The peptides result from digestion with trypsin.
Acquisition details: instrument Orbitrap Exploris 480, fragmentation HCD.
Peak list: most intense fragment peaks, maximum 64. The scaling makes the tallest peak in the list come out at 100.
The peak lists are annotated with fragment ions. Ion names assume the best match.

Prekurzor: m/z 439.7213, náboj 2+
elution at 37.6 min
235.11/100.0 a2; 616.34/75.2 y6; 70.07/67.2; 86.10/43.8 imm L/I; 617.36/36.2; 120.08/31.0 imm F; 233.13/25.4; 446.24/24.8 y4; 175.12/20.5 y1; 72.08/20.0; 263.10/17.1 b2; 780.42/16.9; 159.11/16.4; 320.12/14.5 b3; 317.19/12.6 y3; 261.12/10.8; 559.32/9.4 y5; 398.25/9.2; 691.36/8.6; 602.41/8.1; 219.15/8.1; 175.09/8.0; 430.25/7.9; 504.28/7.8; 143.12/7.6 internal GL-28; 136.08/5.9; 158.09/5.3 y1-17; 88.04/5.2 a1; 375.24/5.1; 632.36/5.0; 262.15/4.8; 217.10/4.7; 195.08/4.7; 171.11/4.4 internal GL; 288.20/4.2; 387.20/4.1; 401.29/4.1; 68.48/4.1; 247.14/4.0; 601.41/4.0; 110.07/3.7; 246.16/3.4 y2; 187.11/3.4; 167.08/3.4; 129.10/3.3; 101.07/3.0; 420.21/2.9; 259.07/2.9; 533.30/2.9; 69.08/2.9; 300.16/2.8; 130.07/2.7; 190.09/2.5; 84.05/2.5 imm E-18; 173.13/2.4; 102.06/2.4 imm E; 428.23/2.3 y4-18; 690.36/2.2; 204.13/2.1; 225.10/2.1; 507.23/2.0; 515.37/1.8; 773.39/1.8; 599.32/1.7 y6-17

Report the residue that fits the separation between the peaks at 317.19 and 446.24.
Measured gap 129.05 versus residue mass 129.04: a match to glutamate (E).

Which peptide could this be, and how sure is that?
{"DFGLEAAR": "99%"}

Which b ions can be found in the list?
b2 and b3.